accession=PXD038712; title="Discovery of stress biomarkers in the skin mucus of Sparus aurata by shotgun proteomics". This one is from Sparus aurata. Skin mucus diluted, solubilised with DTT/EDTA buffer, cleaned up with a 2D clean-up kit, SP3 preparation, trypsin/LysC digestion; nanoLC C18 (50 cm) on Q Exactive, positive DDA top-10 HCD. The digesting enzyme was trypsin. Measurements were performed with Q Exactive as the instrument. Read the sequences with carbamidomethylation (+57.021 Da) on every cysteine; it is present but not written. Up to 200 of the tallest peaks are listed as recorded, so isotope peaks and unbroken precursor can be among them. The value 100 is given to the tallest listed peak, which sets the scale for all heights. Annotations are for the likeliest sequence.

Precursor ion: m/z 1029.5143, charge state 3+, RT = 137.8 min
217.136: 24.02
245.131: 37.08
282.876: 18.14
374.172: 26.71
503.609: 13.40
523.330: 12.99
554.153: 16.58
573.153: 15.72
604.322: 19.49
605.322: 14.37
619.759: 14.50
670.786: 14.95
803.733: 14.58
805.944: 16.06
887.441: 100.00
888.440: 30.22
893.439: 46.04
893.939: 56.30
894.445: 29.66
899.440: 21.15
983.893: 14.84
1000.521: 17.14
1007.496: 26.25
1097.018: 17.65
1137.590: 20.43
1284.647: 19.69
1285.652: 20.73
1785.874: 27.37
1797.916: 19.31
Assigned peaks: y_8 at 887.441 | y_15++ isotope at 893.939 | y_15++ at 893.439 | b_2 at 245.131 | y_8 isotope at 888.440 | y_15++ 2nd isotope at 894.445 | y_15 at 1785.874 | b_3 at 374.172 | y_17++ at 1007.496 | a_2 at 217.136 | y_11 isotope at 1285.652 | y_10 at 1137.590 | y_11 at 1284.647 | y_5 at 604.322 | y_9 at 1000.521 | y_5 isotope at 605.322
Proposed sequence: MLEAQTATGGIIDPEFQFHLPADVAMQR
Conf.: 0.90
Close rivals: n/a
Modifications: none; Molecular formula: C136H212N36O42S2; Theoretical neutral mass: 3085.5001 Da; Precursor mass error: +6.8 ppm; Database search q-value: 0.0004; Species: Sparus aurata; Measured neutral mass: 3085.521 Da; Order not shown by the fragments: M1-L2, A4-I11, I12-D13, P14-Q17, P21-D23, V24-R28